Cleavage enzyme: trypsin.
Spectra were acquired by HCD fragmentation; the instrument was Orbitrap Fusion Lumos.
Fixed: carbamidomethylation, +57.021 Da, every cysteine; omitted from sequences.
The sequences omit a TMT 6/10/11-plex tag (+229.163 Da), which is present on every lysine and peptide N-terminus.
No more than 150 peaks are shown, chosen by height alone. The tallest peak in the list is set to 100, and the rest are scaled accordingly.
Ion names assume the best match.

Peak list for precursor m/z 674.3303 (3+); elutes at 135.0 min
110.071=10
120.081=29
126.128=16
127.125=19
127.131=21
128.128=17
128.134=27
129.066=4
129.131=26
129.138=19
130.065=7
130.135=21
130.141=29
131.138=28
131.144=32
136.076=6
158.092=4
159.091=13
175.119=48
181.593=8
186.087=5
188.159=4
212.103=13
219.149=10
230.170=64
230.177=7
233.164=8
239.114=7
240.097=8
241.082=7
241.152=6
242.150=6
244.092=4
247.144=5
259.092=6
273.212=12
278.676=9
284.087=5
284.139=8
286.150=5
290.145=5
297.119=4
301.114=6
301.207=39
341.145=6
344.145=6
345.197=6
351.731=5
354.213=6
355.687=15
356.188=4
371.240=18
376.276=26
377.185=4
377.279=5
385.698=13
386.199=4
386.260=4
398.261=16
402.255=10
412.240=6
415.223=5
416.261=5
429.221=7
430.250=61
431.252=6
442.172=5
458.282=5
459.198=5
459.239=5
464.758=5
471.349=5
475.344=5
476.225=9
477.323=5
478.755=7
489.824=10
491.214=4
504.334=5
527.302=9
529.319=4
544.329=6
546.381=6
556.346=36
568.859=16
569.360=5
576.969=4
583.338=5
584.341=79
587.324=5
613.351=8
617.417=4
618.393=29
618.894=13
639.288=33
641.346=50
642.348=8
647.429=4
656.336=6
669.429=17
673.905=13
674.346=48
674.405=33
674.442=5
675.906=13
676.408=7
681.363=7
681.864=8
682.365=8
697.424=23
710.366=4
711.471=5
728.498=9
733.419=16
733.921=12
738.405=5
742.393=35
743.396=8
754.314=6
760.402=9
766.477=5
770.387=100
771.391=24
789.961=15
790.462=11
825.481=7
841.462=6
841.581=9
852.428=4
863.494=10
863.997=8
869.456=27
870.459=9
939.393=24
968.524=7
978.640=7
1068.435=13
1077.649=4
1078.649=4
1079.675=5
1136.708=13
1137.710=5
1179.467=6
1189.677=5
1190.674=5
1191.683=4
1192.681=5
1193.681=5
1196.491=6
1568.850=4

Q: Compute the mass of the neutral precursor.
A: 2019.969 Da, obtained as 3 × (m/z − 1.00728).

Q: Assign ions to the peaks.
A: [(175.12, "y1 +R"), (290.15, "y2 +D"), (476.23, "y3 +W"), (639.29, "y4 +Y"), (754.31, "y5 +D"), (939.39, "y7 +GQ"), (1068.44, "y8 +E"), (1196.49, "y9 +Q"), (301.21, "b1 +A"), (398.26, "b2 +P"), (584.34, "b3 +W"), (697.42, "b4 +I"), (825.48, "b5 +Q"), (158.09, "y1-NH3"), (459.20, "y3-NH3"), (1179.47, "y9-NH3"), (273.21, "a1"), (556.35, "a3"), (669.43, "a4"), (301.11, "int(GQD)"), (136.08, "immonium Y"), (159.09, "immonium W"), (230.17, "cleaved tag"), (126.13, "reporter ion"), (127.13, "reporter ion"), (127.13, "reporter ion"), (128.13, "reporter ion"), (128.13, "reporter ion"), (129.13, "reporter ion"), (129.14, "reporter ion"), (130.14, "reporter ion"), (130.14, "reporter ion"), (131.14, "reporter ion"), (131.14, "reporter ion")]

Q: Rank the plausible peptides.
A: APWIQQEGQDYWDR
Conf.: 99%
Probable co-eluting peptide: AEPNEVVFLDDVGTHLKPVR (4+), giving y3 371.24, b2 430.25, b3 527.30, b4 641.35, y4 728.50, b5 770.39, y5 841.58, b6 869.46, b7 968.52, y6 978.64, y8 1136.71